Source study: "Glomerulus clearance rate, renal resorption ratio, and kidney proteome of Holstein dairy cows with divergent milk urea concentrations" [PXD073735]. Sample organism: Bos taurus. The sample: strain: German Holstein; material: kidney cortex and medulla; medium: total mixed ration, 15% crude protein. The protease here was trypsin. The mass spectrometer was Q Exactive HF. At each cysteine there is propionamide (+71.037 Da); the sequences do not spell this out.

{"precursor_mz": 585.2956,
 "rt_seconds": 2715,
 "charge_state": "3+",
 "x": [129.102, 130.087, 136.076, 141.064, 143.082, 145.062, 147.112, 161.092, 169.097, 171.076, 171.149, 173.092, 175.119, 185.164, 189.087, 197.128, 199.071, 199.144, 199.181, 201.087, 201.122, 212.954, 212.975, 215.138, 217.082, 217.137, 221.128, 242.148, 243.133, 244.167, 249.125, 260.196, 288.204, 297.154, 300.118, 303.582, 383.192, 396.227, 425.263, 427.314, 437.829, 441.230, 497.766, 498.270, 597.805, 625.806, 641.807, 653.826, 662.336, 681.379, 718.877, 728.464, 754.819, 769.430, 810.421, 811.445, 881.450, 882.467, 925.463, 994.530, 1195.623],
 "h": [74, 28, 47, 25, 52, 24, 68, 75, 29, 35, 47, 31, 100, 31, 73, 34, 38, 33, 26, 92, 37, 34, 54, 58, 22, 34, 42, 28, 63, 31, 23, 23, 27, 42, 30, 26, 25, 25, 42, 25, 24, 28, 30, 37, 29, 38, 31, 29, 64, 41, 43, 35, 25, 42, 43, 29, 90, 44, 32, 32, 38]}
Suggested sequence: TSELEAELAEQQHLR
Assignment confidence: 0.99
Could also be: none in contention
Mods: none; Chemical formula: C73H120N22O28; Theoretical neutral mass: 1752.8642 Da; Precursor mass error: +0.4 ppm; Share of listed intensity explained: 35%; Bonds covered: 11 of 14; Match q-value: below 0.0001; Measured neutral mass: 1752.865 Da; Residues the ladder does not order: T1-S2, A6-E7
Annotation: 161.092 a2; 171.076 b2-H2O; 175.119 y1; 189.087 b2; 288.204 y2; 300.118 b3-H2O; 425.263 y3; 441.230 y7^2+; 497.766 y8^2+; 498.270 y8^2+ 13C; 597.805 y10^2+; 653.826 y11-NH3^2+; 662.336 y11^2+; 681.379 y5; 718.877 y12^2+; 810.421 y6; 881.450 y7; 994.530 y8